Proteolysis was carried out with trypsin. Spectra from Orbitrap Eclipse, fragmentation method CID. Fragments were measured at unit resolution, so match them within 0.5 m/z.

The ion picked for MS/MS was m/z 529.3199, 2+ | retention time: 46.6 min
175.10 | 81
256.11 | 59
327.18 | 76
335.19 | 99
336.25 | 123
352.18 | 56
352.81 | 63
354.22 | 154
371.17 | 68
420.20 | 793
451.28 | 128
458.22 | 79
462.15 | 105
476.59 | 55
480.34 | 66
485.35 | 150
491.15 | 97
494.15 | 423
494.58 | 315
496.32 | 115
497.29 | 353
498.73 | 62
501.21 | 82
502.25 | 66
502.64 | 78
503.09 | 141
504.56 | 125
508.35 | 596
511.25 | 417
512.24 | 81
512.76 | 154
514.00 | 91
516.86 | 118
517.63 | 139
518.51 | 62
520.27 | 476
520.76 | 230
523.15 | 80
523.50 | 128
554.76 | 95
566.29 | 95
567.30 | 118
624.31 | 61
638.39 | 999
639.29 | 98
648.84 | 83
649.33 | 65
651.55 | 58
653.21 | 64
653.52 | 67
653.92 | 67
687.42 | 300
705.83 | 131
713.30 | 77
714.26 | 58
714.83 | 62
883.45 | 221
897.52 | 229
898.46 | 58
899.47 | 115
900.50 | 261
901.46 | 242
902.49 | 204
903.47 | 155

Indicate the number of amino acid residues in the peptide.
It has 7 residues.

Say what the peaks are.
ion	m/z
y1 +R	175.10
y3 +PV	371.17
y5 +PV	567.30
y6 +A	638.39
b1 +[TMTpro]-D	420.20
b2 +A	491.15
b4 +PV	687.42
b6 +PV	883.45
y2-H2O	256.11
y3-NH3	354.22
parent-H2O(2+)	520.27
y6 iso1	639.29

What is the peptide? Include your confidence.
[TMTpro]-DAPVPVR
Confidence: fairly high

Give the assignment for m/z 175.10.
mz=175.10; ion=y1; description=the last residue (R), charge 1+

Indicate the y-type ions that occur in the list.
y1, y3, y5 and y6.

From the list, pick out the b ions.
b1, b2, b4 and b6.

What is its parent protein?
DUF194, DegV family (KY5_2686c, A0A291Q8F6), residues 131 to 137; number of other genes with the same peptide: 1.